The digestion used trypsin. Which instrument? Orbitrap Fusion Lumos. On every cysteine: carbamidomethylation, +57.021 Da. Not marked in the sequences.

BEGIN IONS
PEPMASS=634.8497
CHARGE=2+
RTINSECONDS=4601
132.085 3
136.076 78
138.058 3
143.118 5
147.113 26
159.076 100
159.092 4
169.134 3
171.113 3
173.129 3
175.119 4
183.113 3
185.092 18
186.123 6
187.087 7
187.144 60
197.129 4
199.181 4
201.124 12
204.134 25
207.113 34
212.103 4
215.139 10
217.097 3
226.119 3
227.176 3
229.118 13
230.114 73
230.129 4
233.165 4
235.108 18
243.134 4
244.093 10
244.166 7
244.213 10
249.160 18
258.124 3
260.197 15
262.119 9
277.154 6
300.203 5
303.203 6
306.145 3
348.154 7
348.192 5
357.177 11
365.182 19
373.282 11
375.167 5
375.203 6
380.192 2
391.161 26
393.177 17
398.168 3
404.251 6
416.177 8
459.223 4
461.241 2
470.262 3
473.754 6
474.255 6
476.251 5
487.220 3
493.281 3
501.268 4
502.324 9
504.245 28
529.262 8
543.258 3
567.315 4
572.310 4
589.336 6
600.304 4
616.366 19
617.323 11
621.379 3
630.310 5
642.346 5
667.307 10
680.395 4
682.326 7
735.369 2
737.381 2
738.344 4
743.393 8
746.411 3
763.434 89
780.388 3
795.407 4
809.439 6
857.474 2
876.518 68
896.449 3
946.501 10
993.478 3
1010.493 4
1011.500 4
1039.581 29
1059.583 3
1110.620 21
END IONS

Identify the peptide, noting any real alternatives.
SAAYIFNEILK [confident]

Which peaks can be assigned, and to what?
136.076 (imm(Y)); 147.113 (y1); 159.076 (b2); 199.181 (int(IL-CO)); 207.113 (int(AY-CO)); 212.103 (b3-H2O); 215.139 (int(EI-CO)); 227.176 (int(IL)); 230.114 (b3); 235.108 (int(AY)); 243.134 (int(EI)); 244.093 (int(NE)); 249.160 (int(YI-CO)); 260.197 (y2); 262.119 (int(FN)); 277.154 (int(YI)); 306.145 (int(AAY)); 348.192 (int(AYI)); 357.177 (int(NEI)); 365.182 (a4); 373.282 (y3); 375.167 (b4-H2O); 375.203 (int(IFN)); 391.161 (int(FNE)); 393.177 (b4); 470.262 (int(NEIL)); 502.324 (y4); 504.245 (int(IFNE)); 616.366 (y5); 746.411 (y6-NH3); 763.434 (y6); 876.518 (y7); 1039.581 (y8); 1110.620 (y9)

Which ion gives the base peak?
m/z 159.076 is assigned as b2, that is, the first 2 residues (SA), charge 1+.